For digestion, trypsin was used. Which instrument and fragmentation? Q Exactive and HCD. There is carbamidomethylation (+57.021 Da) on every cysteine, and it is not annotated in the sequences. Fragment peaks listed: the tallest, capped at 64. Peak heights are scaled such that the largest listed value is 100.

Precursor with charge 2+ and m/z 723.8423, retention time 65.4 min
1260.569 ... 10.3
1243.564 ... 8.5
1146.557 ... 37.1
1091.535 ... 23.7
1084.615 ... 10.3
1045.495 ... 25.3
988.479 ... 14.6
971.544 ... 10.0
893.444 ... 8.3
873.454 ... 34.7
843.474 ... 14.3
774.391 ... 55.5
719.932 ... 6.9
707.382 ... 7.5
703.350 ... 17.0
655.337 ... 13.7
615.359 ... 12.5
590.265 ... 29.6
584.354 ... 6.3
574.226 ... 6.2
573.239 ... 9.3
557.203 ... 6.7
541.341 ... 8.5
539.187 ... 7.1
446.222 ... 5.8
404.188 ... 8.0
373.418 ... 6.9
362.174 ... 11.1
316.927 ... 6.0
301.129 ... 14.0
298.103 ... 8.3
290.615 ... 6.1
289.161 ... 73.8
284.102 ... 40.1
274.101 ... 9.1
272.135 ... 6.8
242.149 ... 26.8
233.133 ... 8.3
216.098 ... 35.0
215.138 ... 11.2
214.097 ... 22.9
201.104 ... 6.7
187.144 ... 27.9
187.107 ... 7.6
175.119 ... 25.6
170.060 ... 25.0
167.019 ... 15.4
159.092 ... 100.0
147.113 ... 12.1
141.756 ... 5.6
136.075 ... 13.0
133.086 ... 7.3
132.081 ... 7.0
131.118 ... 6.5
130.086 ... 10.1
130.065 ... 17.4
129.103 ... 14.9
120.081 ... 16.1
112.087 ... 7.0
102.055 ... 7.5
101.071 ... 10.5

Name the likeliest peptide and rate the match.
WNTGDVAIWDNR - 99%

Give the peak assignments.
112.087,R-NH3 immonium
159.092,W immonium
175.119,y1
216.098,internal-NT
272.135,y2-NH3
274.101,internal-TGD
284.102,b2-NH3
289.161,y2
301.129,b2
404.188,y3
557.203,b5-NH3
573.239,y4-NH3
574.226,b5
590.265,y4
703.350,y5
774.391,y6
873.454,y7
988.479,y8
1045.495,y9
1146.557,y10
1243.564,y11-NH3

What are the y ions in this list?
y1, y2, y3, y4, y5, y6, y7, y8, y9 and y10.

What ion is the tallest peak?
That's W immonium at m/z 159.092, in other words the immonium ion of tryptophan.

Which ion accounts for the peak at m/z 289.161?
Peak m/z 289.161 -> y2: the last 2 residues (NR), charge 1+.

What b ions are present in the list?
b2 and b5.